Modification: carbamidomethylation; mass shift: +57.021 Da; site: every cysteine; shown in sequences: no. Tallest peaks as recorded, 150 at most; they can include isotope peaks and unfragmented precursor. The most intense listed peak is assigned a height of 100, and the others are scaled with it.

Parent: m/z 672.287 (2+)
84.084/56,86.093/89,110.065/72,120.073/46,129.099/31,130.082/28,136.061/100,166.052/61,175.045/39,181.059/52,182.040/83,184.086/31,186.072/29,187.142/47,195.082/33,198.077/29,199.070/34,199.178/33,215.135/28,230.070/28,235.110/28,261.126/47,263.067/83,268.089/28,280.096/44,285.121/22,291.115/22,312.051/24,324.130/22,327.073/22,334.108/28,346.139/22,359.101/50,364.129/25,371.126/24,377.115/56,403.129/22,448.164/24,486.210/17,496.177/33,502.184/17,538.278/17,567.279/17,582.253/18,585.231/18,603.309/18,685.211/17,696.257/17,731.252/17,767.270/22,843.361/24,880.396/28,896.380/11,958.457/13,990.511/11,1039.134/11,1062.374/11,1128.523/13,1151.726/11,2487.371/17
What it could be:
1) CSEFGDAIIANM[+15.9949] (prob. 90%)
Elemental formula: C55H86N14O21S2
Explained intensity: 18%
Backbone bonds with an ion: 4 of 11
Fragment ions: 166.05 (y1); 263.07 (y2-NH3); 280.10 (y2); 334.11 (y3-NH3); 359.10 (b3-H2O); 377.12 (b3); 767.27 (b7)

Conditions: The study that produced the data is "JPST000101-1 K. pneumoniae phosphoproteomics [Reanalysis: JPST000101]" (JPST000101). The sample is from Klebsiella pneumoniae. Sample conditions: extract: phosphopeptide enrichment. Proteins were digested with trypsin. These spectra were measured on TripleTOF 5600.